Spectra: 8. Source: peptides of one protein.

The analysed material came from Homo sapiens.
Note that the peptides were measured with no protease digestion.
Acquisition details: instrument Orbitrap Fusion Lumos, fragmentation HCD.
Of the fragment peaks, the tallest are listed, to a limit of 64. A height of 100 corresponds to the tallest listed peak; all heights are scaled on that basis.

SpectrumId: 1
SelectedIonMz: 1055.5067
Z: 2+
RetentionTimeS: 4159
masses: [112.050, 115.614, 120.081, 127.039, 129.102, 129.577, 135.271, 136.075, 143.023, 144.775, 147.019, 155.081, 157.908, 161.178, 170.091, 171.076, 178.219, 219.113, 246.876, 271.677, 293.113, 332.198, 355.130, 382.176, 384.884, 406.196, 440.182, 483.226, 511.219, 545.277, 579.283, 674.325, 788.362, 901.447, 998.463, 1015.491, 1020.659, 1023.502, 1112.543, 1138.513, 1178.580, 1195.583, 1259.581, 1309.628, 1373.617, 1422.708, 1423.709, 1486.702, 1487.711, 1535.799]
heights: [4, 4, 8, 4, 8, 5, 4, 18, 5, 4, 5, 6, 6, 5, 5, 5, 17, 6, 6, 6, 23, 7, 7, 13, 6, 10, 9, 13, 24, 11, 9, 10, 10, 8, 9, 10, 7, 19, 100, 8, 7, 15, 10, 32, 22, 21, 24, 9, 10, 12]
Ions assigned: {"immonium F": 120.08, "immonium Y": 136.08, "b2": 219.11, "int. YE": 293.11, "b3": 382.18, "int. YEI": 406.20, "int. FYE": 440.18, "a4": 483.23, "b4": 511.22, "y4": 545.28, "y5": 674.33, "y6": 788.36, "y7": 901.45, "b8": 998.46, "y8": 1015.49, "precursor-CH4SO^2": 1023.50, "y9": 1112.54, "y10-CH4SO": 1195.58, "y10": 1259.58, "y11-CH4SO": 1309.63, "y11": 1373.62, "y12-CH4SO": 1422.71, "y12-CH4SO+i": 1423.71, "y12": 1486.70, "y12+i": 1487.71, "y13-CH4SO": 1535.80}
Plausible peptides:
1. AFYEILNM(ox)PNLNEEQRN-(amid) - 99%

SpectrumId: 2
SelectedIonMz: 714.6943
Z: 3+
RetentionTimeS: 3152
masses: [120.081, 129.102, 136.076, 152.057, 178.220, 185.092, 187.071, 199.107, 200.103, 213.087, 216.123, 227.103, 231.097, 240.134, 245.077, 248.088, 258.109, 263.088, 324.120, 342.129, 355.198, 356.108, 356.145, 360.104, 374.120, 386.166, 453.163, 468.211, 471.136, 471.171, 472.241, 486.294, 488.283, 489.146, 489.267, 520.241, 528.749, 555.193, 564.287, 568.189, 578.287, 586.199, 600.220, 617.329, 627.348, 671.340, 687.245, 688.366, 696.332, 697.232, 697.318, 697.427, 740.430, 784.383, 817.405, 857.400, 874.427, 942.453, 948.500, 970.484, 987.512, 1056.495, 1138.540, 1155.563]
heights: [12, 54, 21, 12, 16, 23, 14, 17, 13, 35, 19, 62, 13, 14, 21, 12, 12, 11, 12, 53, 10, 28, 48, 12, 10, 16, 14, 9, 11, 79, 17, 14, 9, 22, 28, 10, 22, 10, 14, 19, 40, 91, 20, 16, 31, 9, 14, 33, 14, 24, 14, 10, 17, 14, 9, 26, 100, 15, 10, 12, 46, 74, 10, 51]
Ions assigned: {"y2": 248.09, "int. GEA": 258.11, "int. GEAQ": 386.17, "b4": 472.24, "y4": 489.27, "b10-NH3^2": 520.24, "b10^2": 528.75, "b11^2": 578.29, "y5": 617.33, "y6-NH3": 671.34, "y6": 688.37, "b7": 784.38, "y7": 817.41, "y8-NH3": 857.40, "y8": 874.43, "b9": 942.45, "y9-NH3": 970.48, "y9": 987.51, "b10": 1056.50, "b11-NH3": 1138.54, "b11": 1155.56}
Plausible peptides:
1. LKDDPSQSANVLGEAQKLND - 98%

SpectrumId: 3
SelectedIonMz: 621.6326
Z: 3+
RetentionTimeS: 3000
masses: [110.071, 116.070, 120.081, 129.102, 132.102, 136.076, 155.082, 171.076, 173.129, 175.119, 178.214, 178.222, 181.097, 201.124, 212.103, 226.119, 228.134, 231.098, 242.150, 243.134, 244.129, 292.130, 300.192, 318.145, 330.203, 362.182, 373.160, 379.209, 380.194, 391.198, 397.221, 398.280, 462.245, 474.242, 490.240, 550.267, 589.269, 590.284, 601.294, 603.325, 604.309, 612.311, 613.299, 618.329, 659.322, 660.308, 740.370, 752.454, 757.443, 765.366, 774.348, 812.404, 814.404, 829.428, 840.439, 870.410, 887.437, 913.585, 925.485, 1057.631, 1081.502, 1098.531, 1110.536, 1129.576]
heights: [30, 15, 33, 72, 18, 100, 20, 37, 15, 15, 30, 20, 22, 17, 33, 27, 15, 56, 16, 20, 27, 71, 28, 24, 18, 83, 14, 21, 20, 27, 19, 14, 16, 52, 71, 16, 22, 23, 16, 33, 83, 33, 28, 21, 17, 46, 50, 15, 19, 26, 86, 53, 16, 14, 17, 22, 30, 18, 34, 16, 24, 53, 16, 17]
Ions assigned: {"immonium Y": 136.08, "b2": 292.13, "b3": 391.20, "y4": 474.24, "y5": 589.27, "b5-NH3": 601.29, "b5": 618.33, "y6": 660.31, "b6": 765.37, "y7": 774.35, "y8-NH3": 870.41, "y8": 887.44, "y10-NH3": 1081.50, "y10": 1098.53}
Plausible peptides:
1. YQVLNM(ox)PNLNADQRNG - 99%

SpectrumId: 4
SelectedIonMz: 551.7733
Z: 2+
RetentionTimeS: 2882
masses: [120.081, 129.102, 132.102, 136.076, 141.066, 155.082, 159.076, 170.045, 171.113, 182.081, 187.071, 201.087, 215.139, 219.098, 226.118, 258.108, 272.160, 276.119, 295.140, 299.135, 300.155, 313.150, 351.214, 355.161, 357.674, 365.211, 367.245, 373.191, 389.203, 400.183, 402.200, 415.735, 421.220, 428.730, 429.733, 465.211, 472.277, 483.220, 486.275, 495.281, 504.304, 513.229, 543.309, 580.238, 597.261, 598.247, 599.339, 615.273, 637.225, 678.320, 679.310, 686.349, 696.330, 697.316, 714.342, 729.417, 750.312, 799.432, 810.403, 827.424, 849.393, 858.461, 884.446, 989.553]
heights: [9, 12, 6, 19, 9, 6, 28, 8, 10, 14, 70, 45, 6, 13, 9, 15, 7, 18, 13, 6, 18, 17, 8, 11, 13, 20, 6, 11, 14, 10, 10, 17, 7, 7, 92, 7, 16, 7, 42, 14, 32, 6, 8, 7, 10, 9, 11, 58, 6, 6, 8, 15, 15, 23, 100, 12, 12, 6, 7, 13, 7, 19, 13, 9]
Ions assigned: {"y2-H2O": 201.09, "y2": 219.10, "y3-H2O": 258.11, "y3": 276.12, "b3-H2O": 295.14, "int. LGE": 300.16, "b3": 313.15, "y4": 389.20, "b4": 400.18, "int. STNV": 402.20, "b5-H2O": 483.22, "b6-H2O": 597.26, "b6-NH3": 598.25, "b6": 615.27, "a7": 686.35, "b7-H2O": 696.33, "b7-NH3": 697.32, "b7": 714.34, "a8": 799.43, "b8-NH3": 810.40, "b8": 827.42, "b9": 884.45}
Plausible peptides:
1. PSQSTNVLGEA - 99%

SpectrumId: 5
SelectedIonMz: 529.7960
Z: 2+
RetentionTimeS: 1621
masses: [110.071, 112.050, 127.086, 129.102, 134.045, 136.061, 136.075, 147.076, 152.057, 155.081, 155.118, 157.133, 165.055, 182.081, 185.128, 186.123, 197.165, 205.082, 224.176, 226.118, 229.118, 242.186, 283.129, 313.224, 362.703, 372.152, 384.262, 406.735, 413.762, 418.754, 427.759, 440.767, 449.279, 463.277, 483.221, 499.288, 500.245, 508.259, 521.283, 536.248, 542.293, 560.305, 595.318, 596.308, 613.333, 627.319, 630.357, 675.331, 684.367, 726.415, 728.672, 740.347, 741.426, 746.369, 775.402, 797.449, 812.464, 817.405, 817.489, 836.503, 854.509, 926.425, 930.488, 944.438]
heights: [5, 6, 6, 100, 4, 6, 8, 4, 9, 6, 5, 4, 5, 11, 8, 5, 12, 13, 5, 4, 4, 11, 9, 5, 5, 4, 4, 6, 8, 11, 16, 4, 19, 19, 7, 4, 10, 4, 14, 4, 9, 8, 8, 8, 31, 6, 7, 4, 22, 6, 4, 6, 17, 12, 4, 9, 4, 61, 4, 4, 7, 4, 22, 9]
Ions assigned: {"y1": 134.05, "int. IA-CO": 157.13, "int. IA": 185.13, "y2": 205.08, "b2-H2O": 224.18, "b2": 242.19, "b3": 313.22, "b7-NH3^2": 362.70, "int. AADN": 372.15, "b4": 384.26, "b8-H2O^2": 418.75, "b8^2": 427.76, "b9^2": 463.28, "b5": 499.29, "precursor-NH3^2": 521.28, "y5-H2O": 542.29, "y5": 560.31, "b6-H2O": 595.32, "b6-NH3": 596.31, "b6": 613.33, "y6": 675.33, "b7": 741.43, "y7": 746.37, "y8": 817.41, "b8-H2O": 836.50, "b8": 854.51, "y9": 930.49}
Plausible peptides:
1. KIAADNKLAD - 99%

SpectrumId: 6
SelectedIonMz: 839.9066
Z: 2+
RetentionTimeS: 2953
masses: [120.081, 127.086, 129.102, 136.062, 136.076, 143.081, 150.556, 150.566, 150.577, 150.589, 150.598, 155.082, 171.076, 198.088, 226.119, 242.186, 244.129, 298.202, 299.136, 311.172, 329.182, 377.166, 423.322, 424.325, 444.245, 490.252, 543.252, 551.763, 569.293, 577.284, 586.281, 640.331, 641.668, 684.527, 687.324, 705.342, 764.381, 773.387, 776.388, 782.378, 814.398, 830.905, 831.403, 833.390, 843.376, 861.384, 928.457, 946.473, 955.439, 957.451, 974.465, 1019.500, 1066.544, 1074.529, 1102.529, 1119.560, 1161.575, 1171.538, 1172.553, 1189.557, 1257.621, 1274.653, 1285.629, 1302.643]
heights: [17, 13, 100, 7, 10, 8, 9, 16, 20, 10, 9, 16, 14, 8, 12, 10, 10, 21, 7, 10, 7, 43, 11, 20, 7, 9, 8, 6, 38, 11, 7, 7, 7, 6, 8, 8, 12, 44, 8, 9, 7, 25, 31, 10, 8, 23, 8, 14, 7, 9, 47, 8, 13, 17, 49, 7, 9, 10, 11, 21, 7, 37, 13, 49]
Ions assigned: {"immonium F": 120.08, "int. LK": 242.19, "int. KD": 244.13, "int. IQS-H2O": 311.17, "int. IQS": 329.18, "y3": 377.17, "int. SLKD": 444.25, "y4": 490.25, "b4": 543.25, "b9^2": 551.76, "y5": 577.28, "b10-H2O^2": 586.28, "y6-H2O": 687.32, "y6": 705.34, "b13-H2O^2": 764.38, "b13^2": 773.39, "precursor-H2O^2": 830.91, "precursor-H2O^2+i": 831.40, "a7": 833.39, "b7-H2O": 843.38, "b7": 861.38, "a8": 946.47, "b8-NH3": 957.45, "b8": 974.47, "a9": 1074.53, "b9": 1102.53, "b10-H2O": 1171.54, "b10": 1189.56, "y11-H2O": 1274.65, "b11-NH3": 1285.63, "b11": 1302.64}
Plausible peptides:
1. EEQRNGFIQSLKDD - 99%

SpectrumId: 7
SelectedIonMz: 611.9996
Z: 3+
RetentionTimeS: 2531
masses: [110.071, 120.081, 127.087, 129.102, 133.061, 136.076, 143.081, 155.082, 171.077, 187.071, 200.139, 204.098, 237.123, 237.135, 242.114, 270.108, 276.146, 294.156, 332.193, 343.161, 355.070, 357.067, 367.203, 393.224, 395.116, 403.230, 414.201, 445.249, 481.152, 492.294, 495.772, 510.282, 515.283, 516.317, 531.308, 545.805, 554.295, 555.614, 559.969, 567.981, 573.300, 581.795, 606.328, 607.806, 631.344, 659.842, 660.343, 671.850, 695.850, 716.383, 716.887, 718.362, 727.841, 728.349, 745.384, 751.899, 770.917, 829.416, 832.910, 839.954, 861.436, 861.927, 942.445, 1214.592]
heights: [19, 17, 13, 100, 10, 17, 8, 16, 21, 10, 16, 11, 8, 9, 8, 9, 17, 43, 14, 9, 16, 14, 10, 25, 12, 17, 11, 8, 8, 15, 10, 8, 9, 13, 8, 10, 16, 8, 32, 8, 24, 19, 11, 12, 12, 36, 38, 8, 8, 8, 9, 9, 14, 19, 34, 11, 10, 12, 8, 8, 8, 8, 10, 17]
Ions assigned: {"immonium H": 110.07, "int. PG-CO": 127.09, "a2": 129.10, "y1": 133.06, "int. PG": 155.08, "y2-NH3": 187.07, "int. AK": 200.14, "y2": 204.10, "int. VH": 237.14, "int. PGD": 270.11, "b3-H2O": 276.15, "b3": 294.16, "y3": 332.19, "int. NDI": 343.16, "b4": 393.22, "y4": 403.23, "int. NDIA": 414.20, "b9^2": 445.25, "b5": 492.29, "b10^2": 495.77, "y5": 516.32, "y16^3": 559.97, "precursor-NH3^3": 606.33, "y12^2": 607.81, "y6": 631.34, "b13^2": 659.84, "b13^2+i": 660.34, "y13^2": 671.85, "b14^2": 716.38, "b14^2+i": 716.89, "y7": 745.38, "b15^2": 751.90, "y15^2": 770.92, "y12": 1214.59}
Plausible peptides:
1. GVHVVKPGDTVNDIAKAN - 99%

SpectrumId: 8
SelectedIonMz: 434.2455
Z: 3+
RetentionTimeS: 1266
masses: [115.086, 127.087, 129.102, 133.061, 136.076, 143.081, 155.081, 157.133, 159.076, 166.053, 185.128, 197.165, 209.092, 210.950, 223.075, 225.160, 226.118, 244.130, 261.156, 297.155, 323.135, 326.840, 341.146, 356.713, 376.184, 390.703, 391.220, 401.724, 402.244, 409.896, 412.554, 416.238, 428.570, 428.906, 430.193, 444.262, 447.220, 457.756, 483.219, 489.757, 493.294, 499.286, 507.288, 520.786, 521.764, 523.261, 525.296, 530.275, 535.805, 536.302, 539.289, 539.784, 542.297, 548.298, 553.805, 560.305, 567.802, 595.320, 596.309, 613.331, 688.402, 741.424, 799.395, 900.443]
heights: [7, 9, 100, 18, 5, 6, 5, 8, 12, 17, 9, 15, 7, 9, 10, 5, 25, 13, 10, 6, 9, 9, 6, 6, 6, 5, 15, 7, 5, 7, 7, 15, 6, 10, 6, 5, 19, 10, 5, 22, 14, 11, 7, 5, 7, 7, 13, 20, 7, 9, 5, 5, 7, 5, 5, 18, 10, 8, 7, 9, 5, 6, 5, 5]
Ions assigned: {"y1": 133.06, "b2-NH3": 225.16, "y2-NH3": 244.13, "y2": 261.16, "y3": 376.18, "y7^2": 401.72, "precursor-NH3^3": 428.57, "y4-NH3": 430.19, "y4": 447.22, "b5": 499.29, "b10^2": 520.79, "y10-NH3^2": 521.76, "y10^2": 530.28, "y5-H2O": 542.30, "y5": 560.31, "b6-H2O": 595.32, "b6-NH3": 596.31, "b6": 613.33, "y6": 688.40, "b7": 741.42, "y8-NH3": 900.44}
Plausible peptides:
1. KIAADNKLADKN - 99%

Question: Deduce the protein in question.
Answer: Immunoglobulin G-binding protein A (spa, P38507, Staphylococcus aureus).

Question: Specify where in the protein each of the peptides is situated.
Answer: YQVLNMPNLNADQRNG (48-63), LKDDPSQSANVLGEAQKLND (68-87), AFYEILNMPNLNEEQRN (107-123), EEQRNGFIQSLKDD (119-132), PSQSTNVLGEA (133-143), GVHVVKPGDTVNDIAKAN (413-430), KIAADNKLAD (436-445), KIAADNKLADKN (436-447).

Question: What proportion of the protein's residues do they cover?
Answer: Coverage 20% (103/508 residues).